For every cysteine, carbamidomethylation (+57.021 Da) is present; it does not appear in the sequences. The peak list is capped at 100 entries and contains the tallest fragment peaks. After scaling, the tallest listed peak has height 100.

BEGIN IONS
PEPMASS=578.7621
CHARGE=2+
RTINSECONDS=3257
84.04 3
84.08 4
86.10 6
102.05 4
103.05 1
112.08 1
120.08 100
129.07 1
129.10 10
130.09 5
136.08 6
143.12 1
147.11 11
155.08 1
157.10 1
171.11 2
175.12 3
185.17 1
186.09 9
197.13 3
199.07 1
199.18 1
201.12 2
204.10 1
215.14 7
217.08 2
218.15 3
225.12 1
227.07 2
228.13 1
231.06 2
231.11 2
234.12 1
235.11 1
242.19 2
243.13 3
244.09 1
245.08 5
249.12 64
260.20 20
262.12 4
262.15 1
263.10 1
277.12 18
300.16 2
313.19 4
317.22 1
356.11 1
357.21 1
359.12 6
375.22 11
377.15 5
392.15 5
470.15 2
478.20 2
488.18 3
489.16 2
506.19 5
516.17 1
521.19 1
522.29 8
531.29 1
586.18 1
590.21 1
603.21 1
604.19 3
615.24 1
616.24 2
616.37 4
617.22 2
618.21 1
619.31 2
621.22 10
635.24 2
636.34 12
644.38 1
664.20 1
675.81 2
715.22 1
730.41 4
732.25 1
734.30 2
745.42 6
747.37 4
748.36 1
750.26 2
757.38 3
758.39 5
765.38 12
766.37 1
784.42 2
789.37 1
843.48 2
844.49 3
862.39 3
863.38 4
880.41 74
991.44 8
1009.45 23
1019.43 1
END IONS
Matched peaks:
y1	147.11
y2	260.20
y3	375.22
y4	522.29
y5	636.34
y6	765.38
y7	880.41
y8	1009.45
b2	277.12
b3	392.15
b4	521.19
b5	635.24
y1-H2O	129.10
y1-NH3	130.09
y2-H2O	242.19
y3-H2O	357.21
y5-NH3	619.31
y6-H2O	747.37
y6-NH3	748.36
y7-H2O	862.39
y7-NH3	863.38
y8-H2O	991.44
b5-H2O	617.22
b5-NH3	618.21
a2	249.12
internal ED-CO	217.08
internal ED-H2O	227.07
internal NF-CO	234.12
internal FD-CO	235.11
internal EN	244.09
internal ED	245.08
internal NF	262.12
internal FD	263.10
internal DEN	359.12
internal NFD	377.15
internal DENF	506.19
imm E-H2O	84.04
imm K-NH3	84.08
imm L/I	86.10
imm E	102.05
imm F	120.08
First choice: FEDENFDLK (0.99)
PTMs: none
Monoisotopic mass: 1155.5084 Da
Explained intensity: 76%
Cleavages seen: 8 of 8
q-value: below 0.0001
Source protein: Peptidyl-prolyl cis-trans isomerase (KIW84_064279, A0A9D4WB51)
Location: 160-168
Observed mass: 1155.510 Da

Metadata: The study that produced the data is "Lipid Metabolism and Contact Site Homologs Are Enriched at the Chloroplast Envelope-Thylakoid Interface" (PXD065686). Origin (species): Lathyrus oleraceus. The sample: material: chloroplast membrane fraction; extract: sucrose gradient membrane fraction, in-gel tryptic digest. Proteins were proteolysed with trypsin. Note that the instrument was Orbitrap Eclipse.